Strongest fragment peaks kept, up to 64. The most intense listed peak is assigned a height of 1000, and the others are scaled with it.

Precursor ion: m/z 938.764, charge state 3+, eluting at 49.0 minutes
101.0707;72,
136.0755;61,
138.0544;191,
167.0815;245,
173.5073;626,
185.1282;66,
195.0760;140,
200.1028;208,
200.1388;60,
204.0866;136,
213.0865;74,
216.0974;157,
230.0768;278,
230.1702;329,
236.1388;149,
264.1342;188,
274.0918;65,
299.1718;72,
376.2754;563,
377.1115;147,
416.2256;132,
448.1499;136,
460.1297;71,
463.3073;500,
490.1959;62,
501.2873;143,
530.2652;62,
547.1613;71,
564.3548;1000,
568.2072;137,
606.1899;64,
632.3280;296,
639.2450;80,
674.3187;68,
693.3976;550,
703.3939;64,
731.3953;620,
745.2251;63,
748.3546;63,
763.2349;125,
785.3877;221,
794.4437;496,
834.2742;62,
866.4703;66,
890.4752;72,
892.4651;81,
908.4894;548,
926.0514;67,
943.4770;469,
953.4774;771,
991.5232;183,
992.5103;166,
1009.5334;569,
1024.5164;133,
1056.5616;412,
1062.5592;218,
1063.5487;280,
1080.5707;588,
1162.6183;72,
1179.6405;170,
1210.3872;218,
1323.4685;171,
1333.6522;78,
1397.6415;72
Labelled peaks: y1 at 376.2754, y2 at 463.3073, y3 at 564.3548, y4 at 693.3976, y5 at 794.4437, y6 at 908.4894, y7 at 1009.5334, y8 at 1080.5707, y9 at 1179.6405, b2 at 230.0768, b4 at 460.1297, b5 at 547.1613, b7 at 763.2349, b8 at 834.2742, b11 at 1210.3872, b12 at 1323.4685, y6-18 at 890.4752, y7-18 at 991.5232, y7-17 at 992.5103, y8-18 at 1062.5592, y8-17 at 1063.5487, y9-17 at 1162.6183, b7-18 at 745.2251, internal LA at 185.1282, internal AQ at 200.1028, internal TN at 216.0974, internal AQV at 299.1718, internal M(+15.99)ND at 377.1115, internal AM(+15.99)ND at 448.1499, internal M(+15.99)NDI at 490.1959, Q immonium at 101.0707, intact tag at 230.1702
Top candidate: NDDDSSEAM(+15.99)NDILAQVATNTETSK(+229.16) (99%)
PTMs: oxidation on M9 and a TMT 6/10/11-plex tag on K24
Formula: C109[13C]4H185N30[15N]O50S
Matched intensity: 58%
Bonds covered: 16 of 23
Protein match: AP-1 complex subunit gamma-1 (AP1G1, O43747)
Protein positions: 259-282
Protein's organism: Homo sapiens
Order taken from the database: N1-D2, S6-E7, M9-D11, L13-Q15

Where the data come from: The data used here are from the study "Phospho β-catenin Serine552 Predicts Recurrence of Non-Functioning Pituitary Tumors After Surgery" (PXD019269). Sample species: Homo sapiens. Sample details: material: pituitary tumour tissue; clinical group: non-functioning pituitary tumour; extract: TiO2 phosphopeptide enrichment; tmt channels: non-invasive/non-recurrent (126), invasive (127, 129), recurrent (130); fraction: bRPLC fraction 8. Enzyme: trypsin. The instrument in this experiment was LTQ Orbitrap; ions were fragmented by HCD.